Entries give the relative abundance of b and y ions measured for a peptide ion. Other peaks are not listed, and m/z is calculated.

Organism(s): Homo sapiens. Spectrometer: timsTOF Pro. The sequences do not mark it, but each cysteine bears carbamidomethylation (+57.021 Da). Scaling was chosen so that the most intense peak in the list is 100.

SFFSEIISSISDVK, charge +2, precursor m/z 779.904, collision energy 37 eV
- 448.240/90 y4
- 561.324/66 y5
- 598.251/43 b5
- 648.356/72 y6
- 711.335/100 b6
- 735.388/45 y7
- 848.472/49 y8
- 961.556/42 y9
- 1090.599/63 y10
- 1111.567/24 b10
- 1177.631/57 y11
- 1324.699/50 y12

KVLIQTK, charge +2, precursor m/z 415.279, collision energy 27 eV
- 248.160/85 y2
- 341.255/96 b3
- 376.219/48 y3
- 489.303/100 y4
- 602.387/86 y5
- 701.456/51 y6

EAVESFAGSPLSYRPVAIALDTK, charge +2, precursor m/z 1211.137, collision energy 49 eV
- 300.155/85 b3
- 363.187/82 y3
- 547.309/92 y5
- 660.393/100 y6
- 878.389/31 b9
- 927.551/77 y9
- 1088.526/61 b11

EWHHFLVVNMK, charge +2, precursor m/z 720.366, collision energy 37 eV
- 278.153/45 y2
- 392.196/52 y3
- 453.188/99 b3
- 491.265/100 y4
- 590.247/24 b4
- 590.333/25 y5
- 703.417/90 y6
- 737.315/84 b5
- 850.399/52 b6
- 850.486/75 y7
- 949.468/46 b7
- 987.544/52 y8
- 1048.536/26 b8
- 1124.603/21 y9
- 1162.579/22 b9
- 1293.620/31 b10

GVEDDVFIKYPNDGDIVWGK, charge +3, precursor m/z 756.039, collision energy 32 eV
- 286.140/40 b3
- 390.214/51 y3
- 401.167/40 b4
- 489.282/28 y4
- 516.194/43 b5
- 550.772/36 y10^2
- 615.262/57 b6
- 632.304/62 y11^2
- 696.351/52 y12^2
- 717.393/36 y6
- 752.893/100 y13^2
- 762.330/36 b7
- 774.414/48 y7
- 826.428/58 y14^2
- 875.415/48 b8
- 875.962/33 y15^2
- 889.441/33 y8
- 933.475/62 y16^2
- 990.989/50 y17^2
- 1003.484/31 y9
- 1003.509/36 b9
- 1055.510/20 y18^2
- 1060.502/63 b19^2
- 1100.537/8 y10
- 1166.573/29 b10
- 1263.600/34 y11
- 1263.626/4 b11
- 1391.695/19 y12

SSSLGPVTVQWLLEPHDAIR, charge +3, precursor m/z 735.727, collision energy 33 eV
- 359.240/45 y3
- 432.209/100 b5
- 611.326/62 y5
- 625.338/18 y10^2
- 689.367/53 y11^2
- 708.379/45 y6
- 738.902/10 y12^2
- 789.425/32 y13^2
- 837.421/29 y7
- 838.960/56 y14^2
- 887.486/51 y15^2
- 915.997/50 y16^2
- 950.505/31 y8
- 1063.589/13 y9
- 1249.669/35 y10

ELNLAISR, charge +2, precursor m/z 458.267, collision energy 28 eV
- 243.134/59 b2
- 262.151/46 y2
- 375.235/34 y3
- 446.272/50 y4
- 541.298/48 b5
- 559.356/55 y5
- 673.399/100 y6
- 786.483/37 y7

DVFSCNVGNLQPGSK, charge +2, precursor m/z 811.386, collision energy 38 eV
- 215.103/60 b2
- 291.166/35 y3
- 388.219/61 y4
- 449.203/79 b4
- 516.278/30 y5
- 629.362/31 y6
- 723.277/36 b6
- 743.405/100 y7
- 800.426/99 y8
- 822.345/30 b7
- 899.495/41 y9
- 1013.537/41 y10
- 1173.568/67 y11
- 1234.552/37 b11
- 1260.600/27 y12

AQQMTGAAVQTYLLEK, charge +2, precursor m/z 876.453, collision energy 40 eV
- 328.162/90 b3
- 389.239/66 y3
- 459.202/100 b4
- 502.324/23 y4
- 560.250/31 b5
- 688.308/80 b7
- 759.345/41 b8
- 993.562/41 y8
- 1135.636/69 y10
- 1192.657/42 y11
- 1293.705/38 y12

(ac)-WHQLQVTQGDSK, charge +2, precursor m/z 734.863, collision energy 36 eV
- 366.156/51 b2
- 406.193/58 y4
- 494.215/59 b3
- 607.299/26 b4
- 734.368/100 y7
- 735.357/24 b5
- 862.427/41 y8
- 975.511/21 y9

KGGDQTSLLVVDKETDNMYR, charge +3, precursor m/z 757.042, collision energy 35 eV
- 338.182/46 y2
- 358.172/31 b4
- 394.201/59 b8^2
- 486.231/48 b5
- 528.743/39 y8^2
- 583.266/35 y4
- 586.256/41 y9^2
- 587.278/39 b6
- 635.790/100 y10^2
- 674.310/36 b7
- 685.324/50 y11^2
- 698.293/29 y5
- 735.894/37 b14^2
- 786.417/44 b15^2
- 787.394/42 b8
- 799.340/51 y6
- 843.931/27 b16^2
- 900.479/34 b9
- 928.383/35 y7
- 999.547/21 b10
- 1042.502/43 y18^2
- 1056.478/19 y8
- 1071.013/43 y19^2
- 1098.615/28 b11
- 1171.505/30 y9
- 1213.642/15 b12
- 1270.573/43 y10

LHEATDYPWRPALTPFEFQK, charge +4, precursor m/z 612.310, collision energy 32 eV
- 380.193/34 b3
- 398.205/60 y6^2
- 422.240/32 y3
- 451.230/48 b4
- 551.282/52 y4
- 552.278/22 b5
- 667.305/38 b6
- 698.351/27 y5
- 719.349/100 b12^2
- 775.891/43 b13^2
- 795.404/32 y6
- 808.933/25 y13^2
- 826.415/30 b14^2
- 830.368/26 b7
- 896.451/34 y7

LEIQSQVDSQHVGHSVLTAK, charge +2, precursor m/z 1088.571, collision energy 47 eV
- 319.198/100 y3
- 618.382/69 y6
- 699.367/54 b6
- 755.441/28 y7
- 812.462/48 y8
- 1378.707/39 y13
- 1477.776/51 y14